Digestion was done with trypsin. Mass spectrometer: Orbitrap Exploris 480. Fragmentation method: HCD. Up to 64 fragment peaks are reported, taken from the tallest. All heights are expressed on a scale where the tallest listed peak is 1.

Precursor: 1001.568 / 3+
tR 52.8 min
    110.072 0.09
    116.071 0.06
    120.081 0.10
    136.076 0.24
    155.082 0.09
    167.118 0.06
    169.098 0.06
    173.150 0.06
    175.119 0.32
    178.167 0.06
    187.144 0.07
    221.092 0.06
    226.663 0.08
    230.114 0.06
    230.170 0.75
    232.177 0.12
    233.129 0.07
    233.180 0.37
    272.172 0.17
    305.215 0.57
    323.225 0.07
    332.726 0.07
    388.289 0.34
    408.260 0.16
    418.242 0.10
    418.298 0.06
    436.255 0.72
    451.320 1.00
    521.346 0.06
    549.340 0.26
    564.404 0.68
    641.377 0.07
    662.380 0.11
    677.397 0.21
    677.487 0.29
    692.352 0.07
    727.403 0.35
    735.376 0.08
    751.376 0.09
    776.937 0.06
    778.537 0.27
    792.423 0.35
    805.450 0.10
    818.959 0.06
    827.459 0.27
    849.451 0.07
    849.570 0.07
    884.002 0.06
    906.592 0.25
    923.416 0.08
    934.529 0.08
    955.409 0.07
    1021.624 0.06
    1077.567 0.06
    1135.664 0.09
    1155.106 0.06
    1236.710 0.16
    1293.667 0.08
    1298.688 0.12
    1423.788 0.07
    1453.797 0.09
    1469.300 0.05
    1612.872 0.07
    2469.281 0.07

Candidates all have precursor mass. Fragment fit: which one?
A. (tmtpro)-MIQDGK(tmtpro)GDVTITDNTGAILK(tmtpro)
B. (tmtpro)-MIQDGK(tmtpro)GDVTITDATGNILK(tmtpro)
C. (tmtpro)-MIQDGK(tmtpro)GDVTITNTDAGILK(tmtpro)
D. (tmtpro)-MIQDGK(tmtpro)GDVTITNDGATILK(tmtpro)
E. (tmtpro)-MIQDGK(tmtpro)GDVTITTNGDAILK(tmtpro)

D = (tmtpro)-MIQDGK(tmtpro)GDVTITNDGATILK(tmtpro).

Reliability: 99%
Labelled peaks: int(GAT) at 230.11, tag ion at 305.22, a1 at 408.26, b1 at 436.26, y1 at 451.32, a2 at 521.35, b2 at 549.34, y2 at 564.40, b6 2+ at 641.38, int(DGK(tmtpro)G) at 662.38, b3 at 677.40, y3 at 677.49, b8 2+ at 727.40, b9 2+ at 776.94, y4 at 778.54, b4 at 792.42, b10 2+ at 827.46, b5 at 849.45, y5 at 849.57, b11 2+ at 884.00, y6 at 906.59, b12 2+ at 934.53, y7 at 1021.62, b15 2+ at 1077.57, y8 at 1135.66, b17-NH3 2+ at 1155.11, y9 at 1236.71, b8 at 1453.80